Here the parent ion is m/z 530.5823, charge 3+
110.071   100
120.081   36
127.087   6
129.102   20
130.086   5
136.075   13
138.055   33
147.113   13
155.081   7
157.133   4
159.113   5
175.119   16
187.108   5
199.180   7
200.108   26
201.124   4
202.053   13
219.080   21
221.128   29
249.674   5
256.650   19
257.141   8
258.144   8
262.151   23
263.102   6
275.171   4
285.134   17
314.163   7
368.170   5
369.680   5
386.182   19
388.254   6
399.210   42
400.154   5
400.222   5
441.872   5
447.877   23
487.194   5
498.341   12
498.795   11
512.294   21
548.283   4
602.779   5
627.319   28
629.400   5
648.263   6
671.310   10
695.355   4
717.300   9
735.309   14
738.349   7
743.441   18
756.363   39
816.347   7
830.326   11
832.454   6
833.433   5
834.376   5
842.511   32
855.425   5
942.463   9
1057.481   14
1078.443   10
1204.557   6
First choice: TFHFDSVEDIHSR
Match confidence: high
Not ruled out: nothing close
Modified residues: none | Molecular formula: C70H100N20O23 | Calculated monoisotopic mass: 1588.7270 Da | Error: -1.2 ppm | Matched intensity: 65% | Bond coverage: 11 of 12 | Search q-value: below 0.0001 | Measured neutral mass: 1588.725 Da | Stretches of unproven order: T1-F2
Marked peaks:
110.071: imm. H
399.210: y3
756.363: y6
120.081: imm. F
221.128: a2
627.319: y5
200.108: y3^2
262.151: y2
447.877: y11^3
512.294: y4
386.182: b3
256.650: y4^2
285.134: int(FH)
175.119: y1
1057.481: y9
735.309: b6
671.310: y11^2
1078.443: b9
717.300: b6-H2O
942.463: y8
257.141: int(FH-CO)
738.349: y6-H2O
314.163: y5^2
263.102: int(FD)
1204.557: y10
834.376: b7
487.194: int(HFDS)
187.108: int(SV)
855.425: y7
159.113: int(SV-CO)
602.779: y10^2
369.680: y6-H2O^2
368.170: b3-H2O
Further peaks fit a co-eluting peptide: AM[+15.9949]VNLQIQK (2+), giving y1 147.113, b2 219.080, y2 275.171, y3 388.254, y5 629.400, y6 743.441, y7 842.511

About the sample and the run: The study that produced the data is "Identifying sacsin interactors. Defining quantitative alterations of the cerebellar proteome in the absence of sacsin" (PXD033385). Species in the dataset: Homo sapiens and Mus musculus. The study asks what sacsin, the protein lost in the neurodegenerative ataxia ARSACS, does in neurons. Endogenous sacsin was immunoprecipitated from SH-SY5Y cells differentiated into neurons, with SACS knockout cells as the negative control, to find its interactors. Label-free proteomics compared cerebella of 5-month-old Sacs knockout and wild-type mice (3 each, each injected twice). Sample conditions: strain: C57BL/6; material: cerebellum; genotype: wild type; extract: whole tissue lysate (8 M urea); method: Orbitrap Exploris 480. Proteins were proteolysed with trypsin. Method used for fragmentation: HCD.